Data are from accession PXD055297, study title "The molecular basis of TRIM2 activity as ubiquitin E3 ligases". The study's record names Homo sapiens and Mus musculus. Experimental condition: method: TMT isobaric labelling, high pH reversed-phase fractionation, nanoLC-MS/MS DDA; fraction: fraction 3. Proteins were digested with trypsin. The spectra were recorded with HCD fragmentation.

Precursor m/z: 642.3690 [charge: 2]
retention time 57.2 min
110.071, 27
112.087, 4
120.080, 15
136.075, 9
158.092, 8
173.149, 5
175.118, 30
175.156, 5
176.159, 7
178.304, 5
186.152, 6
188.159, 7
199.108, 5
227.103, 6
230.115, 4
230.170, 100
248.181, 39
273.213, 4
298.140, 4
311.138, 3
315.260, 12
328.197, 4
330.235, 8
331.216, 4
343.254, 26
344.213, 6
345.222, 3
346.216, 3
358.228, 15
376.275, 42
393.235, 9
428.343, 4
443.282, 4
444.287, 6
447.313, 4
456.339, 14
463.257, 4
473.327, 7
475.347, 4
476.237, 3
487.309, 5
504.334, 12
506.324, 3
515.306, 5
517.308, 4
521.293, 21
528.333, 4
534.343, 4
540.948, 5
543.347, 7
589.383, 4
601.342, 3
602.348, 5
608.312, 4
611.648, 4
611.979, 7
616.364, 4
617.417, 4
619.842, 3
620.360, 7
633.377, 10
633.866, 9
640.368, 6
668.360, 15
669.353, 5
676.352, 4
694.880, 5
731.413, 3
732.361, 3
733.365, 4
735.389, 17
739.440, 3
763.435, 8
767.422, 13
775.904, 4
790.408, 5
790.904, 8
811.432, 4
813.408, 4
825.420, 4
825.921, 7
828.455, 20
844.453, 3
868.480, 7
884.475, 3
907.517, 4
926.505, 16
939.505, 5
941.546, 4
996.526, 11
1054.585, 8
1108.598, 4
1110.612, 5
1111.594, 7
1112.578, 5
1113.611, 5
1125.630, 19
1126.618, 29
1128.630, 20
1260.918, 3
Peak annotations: 112.087 is imm R-NH3; 120.080 is imm F; 136.075 is imm Y; 158.092 is y1-NH3; 175.118 is y1; 230.115 is internal TAG; 230.170 is tag ion; 328.197 is y3-NH3; 330.235 is a1; 345.222 is y3; 358.228 is b1; 517.308 is y5; 521.293 is b2; 633.866 is precursor-NH3^2+; 640.368 is a3; 668.360 is b3; 763.435 is y7; 767.422 is b4; 868.480 is b5; 926.505 is y8; 939.505 is b6; 996.526 is b7
Candidates:
1. (+229.16)-QYFVTAGLR [99%]
Modifications: a TMT 6/10/11-plex tag on the N-terminus
Formula: C57[13C]4H95N14[15N]O15
Calculated mass: 1282.7237 Da
Explained intensity: 35%
Backbone bonds with an ion: 8 of 8
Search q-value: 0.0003
Source protein: WD repeat-containing protein 76 (Wdr76, A6PWY4)
Position in protein: 459-467
Organism: Mus musculus
Observed mass: 1282.723 Da
Order not shown by the fragments: none